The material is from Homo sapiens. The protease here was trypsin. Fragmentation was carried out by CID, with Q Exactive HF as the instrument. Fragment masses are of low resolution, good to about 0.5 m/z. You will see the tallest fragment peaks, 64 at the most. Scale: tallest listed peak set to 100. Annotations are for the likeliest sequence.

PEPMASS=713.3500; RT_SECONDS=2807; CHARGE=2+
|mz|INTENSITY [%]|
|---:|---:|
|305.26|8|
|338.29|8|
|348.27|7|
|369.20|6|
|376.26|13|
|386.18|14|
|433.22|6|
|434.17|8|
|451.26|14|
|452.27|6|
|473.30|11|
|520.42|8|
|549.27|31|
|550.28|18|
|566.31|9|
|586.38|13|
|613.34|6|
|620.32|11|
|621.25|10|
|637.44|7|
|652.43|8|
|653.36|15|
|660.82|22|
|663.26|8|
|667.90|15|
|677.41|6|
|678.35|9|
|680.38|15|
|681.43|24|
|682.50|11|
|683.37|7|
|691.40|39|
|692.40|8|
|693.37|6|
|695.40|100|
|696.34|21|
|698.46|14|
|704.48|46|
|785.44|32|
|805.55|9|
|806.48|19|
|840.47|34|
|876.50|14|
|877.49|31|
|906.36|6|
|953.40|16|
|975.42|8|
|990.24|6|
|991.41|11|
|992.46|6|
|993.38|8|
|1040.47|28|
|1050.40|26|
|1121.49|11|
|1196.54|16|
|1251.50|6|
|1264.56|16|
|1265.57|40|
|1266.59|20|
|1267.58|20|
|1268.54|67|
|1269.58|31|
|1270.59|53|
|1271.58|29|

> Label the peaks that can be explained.
386.18 [y4], 473.30 [y5 +S], 586.38 [y6 +L], 906.36 [y8 +C(+57.02)C(+57.02)], 993.38 [y9 +S], 1050.40 [y10 +G], 376.26 [b1 +(+304.21)-A], 433.22 [b2 +G], 520.42 [b3 +S], 680.38 [b4 +C(+57.02)], 840.47 [b5 +C(+57.02)], 953.40 [b6 +L], 1040.47 [b7 +S], 1251.50 [b10 +PGG], 369.20 [y4-NH3], 975.42 [y9-H2O], 348.27 [a1], 704.48 [parent-H2O++]

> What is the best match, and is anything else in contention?
(+304.21)-AGSC(+57.02)C(+57.02)LSPGGR (0.99)